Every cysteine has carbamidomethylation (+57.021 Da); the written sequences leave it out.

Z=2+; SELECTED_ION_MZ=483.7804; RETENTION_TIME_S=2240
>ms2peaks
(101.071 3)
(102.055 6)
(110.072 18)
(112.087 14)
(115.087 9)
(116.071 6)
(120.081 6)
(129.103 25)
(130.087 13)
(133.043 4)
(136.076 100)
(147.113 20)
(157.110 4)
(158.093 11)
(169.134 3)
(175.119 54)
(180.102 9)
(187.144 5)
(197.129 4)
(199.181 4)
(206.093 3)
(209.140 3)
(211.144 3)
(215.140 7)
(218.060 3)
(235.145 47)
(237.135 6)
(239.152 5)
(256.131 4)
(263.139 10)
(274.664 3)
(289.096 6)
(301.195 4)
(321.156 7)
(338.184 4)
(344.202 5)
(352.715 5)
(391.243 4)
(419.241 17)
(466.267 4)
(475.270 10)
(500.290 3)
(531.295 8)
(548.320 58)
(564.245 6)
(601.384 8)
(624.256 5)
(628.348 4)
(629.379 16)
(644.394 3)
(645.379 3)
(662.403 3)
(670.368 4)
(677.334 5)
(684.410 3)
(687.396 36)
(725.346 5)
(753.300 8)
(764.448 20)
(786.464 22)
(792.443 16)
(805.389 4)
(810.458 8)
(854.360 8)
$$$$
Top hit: YVRPLYR
Confidence in the match: 0.95
Molecular formula: C46H71N13O10
Precursor error: +1.6 ppm
Backbone bonds with an ion: 4 of 6
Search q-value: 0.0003
Protein: Peptidase M1 leukotriene A4 hydrolase/aminopeptidase C-terminal domain-containing protein (732953, A0A8R2DLU4)
Precursor neutral mass: 965.546 Da
Peaks accounted for:
136.076: imm Y
548.320: y4
175.119: y1
235.145: a2
687.396: y5-NH3
786.464: y6-NH3
764.448: a6
419.241: b3
629.379: b5
792.443: b6
112.087: imm R-NH3
158.093: y1-NH3
475.270: precursor-NH3^2+
263.139: b2
601.384: a5
531.295: y4-NH3
321.156: y2-NH3
344.202: y5-NH3^2+
352.715: y5^2+
157.110: y1-H2O
338.184: y2
391.243: a3
211.144: int(PL)
274.664: y4^2+

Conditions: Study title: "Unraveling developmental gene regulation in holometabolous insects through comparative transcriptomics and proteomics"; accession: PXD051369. The sample under study is from Bombyx mori. Enzymatic digestion was performed using trypsin. MS instrument: Orbitrap Exploris 480 | fragmentation: HCD.